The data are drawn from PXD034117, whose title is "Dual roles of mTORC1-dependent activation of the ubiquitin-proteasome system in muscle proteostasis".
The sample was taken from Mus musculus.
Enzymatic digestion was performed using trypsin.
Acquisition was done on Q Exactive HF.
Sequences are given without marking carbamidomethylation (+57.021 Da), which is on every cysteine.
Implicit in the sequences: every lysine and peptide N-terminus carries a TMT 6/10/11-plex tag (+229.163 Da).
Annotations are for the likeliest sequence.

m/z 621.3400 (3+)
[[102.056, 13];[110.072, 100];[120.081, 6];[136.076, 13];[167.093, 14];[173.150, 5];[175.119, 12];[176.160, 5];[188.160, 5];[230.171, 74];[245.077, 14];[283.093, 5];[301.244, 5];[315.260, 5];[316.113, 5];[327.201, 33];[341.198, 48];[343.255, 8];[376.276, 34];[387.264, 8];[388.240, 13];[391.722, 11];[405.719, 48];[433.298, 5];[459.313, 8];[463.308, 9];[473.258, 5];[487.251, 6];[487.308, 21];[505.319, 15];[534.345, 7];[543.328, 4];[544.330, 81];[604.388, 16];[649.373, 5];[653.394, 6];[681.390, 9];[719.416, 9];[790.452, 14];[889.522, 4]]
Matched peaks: y(1) (376.276), y(2) (505.319), y(3) (604.388), y(4) (719.416), y(5) (790.452), y(6) (889.522), b(2) (388.240), b(3) (487.308), b(4) (544.330), b(5) (681.390), b(5) 2+ (341.198), b(6) 2+ (405.719), b(7) 2+ (487.251), a(3) (459.313), a(5) (653.394), immonium E (102.056), immonium H (110.072), immonium Y (136.076), intact tag (230.171)
Proposed sequence: SAVGHEYVADVEK (0.99)
Matched intensity: 75%; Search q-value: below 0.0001; Source protein: Hematopoietic lineage cell-specific protein (Hcls1, P49710); Protein positions: 97-109; Residues whose order the peaks leave open: S1-A2